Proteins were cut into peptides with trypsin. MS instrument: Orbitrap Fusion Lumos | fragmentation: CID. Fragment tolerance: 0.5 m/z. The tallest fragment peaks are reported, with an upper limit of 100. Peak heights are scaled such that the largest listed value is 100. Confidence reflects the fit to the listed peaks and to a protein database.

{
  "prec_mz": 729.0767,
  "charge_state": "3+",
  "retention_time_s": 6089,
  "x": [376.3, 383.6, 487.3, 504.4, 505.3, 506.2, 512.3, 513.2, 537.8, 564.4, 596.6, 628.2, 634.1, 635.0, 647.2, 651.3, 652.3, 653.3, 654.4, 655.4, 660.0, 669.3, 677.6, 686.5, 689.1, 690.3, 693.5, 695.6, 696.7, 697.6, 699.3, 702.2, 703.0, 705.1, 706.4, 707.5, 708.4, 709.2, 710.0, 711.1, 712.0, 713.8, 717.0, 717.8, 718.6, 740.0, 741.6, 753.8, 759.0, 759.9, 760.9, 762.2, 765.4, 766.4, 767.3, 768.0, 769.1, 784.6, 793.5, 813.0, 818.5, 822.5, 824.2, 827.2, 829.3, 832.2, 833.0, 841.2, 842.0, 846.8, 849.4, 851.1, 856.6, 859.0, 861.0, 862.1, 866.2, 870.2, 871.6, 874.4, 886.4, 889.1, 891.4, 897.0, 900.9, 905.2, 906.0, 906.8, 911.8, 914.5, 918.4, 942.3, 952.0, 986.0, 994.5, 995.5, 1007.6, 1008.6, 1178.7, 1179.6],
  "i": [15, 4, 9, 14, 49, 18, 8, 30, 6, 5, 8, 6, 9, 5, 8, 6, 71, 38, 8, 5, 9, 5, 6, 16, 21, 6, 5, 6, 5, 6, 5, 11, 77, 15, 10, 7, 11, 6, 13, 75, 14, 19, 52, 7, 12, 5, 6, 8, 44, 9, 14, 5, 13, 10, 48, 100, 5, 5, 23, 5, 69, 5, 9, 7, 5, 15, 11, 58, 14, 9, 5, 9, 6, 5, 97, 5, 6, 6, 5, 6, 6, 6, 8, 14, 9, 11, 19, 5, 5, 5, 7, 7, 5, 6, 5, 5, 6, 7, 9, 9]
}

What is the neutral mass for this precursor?
The value is 2184.208 Da, the product of (m/z − 1.00728) and 3.

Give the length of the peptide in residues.
Residue count: 17.

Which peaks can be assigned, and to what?
mz,ion
711.1,b13²⁺
652.3,y3
841.2,b15²⁺
505.3,y2
767.3,b14²⁺
653.3,y3 iso1
506.2,y2 iso1
376.3,y1
504.4,y6²⁺
760.9,y11²⁺
765.4,y4
1178.7,b11
487.3,y2-H2O
1007.6,y6
986.0,y15²⁺
994.5,b9

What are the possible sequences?
TLIVTHSNQALNQLFEK[TMT6plex]
Assignment confidence: near certain

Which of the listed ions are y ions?
y1, y2, y3, y4, y6, y11 and y15.

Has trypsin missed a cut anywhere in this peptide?
No site was missed.

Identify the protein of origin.
RNA helicase aquarius (AQR, O60306), residues 849 to 865.